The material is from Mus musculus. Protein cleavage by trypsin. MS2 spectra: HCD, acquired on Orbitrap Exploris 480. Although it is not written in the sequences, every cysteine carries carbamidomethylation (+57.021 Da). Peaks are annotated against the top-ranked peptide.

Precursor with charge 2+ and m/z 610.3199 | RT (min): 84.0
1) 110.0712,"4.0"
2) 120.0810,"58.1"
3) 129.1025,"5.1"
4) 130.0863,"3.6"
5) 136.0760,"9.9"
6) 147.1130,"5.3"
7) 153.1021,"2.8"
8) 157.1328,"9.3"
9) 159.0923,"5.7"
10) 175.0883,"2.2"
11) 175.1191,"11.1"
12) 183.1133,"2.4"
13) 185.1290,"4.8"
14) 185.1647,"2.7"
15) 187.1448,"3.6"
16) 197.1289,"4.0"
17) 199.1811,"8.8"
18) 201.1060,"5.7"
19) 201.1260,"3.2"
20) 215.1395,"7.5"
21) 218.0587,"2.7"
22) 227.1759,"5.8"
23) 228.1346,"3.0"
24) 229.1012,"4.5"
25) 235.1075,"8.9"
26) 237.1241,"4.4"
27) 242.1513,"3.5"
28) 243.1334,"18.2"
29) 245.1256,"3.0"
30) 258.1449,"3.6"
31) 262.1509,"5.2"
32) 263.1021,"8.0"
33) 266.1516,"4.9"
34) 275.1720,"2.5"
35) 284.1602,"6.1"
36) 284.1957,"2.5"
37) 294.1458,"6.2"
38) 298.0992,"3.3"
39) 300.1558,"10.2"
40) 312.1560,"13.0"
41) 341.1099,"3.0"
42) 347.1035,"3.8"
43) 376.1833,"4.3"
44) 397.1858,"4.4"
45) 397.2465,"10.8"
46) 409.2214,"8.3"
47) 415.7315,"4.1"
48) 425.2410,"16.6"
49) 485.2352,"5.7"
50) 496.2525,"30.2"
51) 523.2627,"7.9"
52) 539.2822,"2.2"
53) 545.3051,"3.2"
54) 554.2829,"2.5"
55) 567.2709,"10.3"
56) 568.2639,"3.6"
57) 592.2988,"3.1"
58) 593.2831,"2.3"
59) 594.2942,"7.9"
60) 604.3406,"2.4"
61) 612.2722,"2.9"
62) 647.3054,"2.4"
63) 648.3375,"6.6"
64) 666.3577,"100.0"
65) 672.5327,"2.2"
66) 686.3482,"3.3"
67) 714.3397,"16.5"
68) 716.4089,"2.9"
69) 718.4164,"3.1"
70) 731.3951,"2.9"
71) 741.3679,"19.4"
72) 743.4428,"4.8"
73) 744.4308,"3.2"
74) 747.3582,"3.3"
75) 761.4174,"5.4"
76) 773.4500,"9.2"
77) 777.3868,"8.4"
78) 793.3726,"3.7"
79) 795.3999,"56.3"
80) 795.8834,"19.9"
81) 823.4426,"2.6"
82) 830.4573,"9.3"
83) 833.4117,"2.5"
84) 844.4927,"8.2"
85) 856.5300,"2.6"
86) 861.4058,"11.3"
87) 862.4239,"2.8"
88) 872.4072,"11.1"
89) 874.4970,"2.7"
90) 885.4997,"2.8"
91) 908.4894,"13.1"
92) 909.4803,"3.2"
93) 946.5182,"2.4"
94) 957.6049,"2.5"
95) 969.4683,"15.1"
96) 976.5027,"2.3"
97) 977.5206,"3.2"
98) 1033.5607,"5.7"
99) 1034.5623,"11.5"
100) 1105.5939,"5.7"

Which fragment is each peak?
{"y(1) +R": 175.12, "y(2) +S": 262.15, "y(3) +F": 409.22, "y(4) +S": 496.25, "y(6) +GL": 666.36, "y(7) +E": 795.40, "y(8) +L": 908.49, "b(3) +[-17.0265]-QSI": 312.16, "b(4) +L": 425.24, "b(5) +E": 554.28, "y(2)-NH3": 245.13, "y(7)-H2O": 777.39, "b(3)-H2O": 294.15, "a(3)": 284.16, "a(4)": 397.25, "internal IL-CO": 199.18, "internal LE-CO": 215.14, "internal IL": 227.18, "internal SF": 235.11, "internal LE": 243.13, "internal GLS": 258.14, "internal LEG": 300.16, "immonium F": 120.08}

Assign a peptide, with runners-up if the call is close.
[-17.0265]-QSILEGLSFSR
Estimated probability: 99%

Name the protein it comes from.
Constitutive coactivator of PPAR-gamma-like protein 1 (FAM120A, Q6A0A9), residues 838 to 848.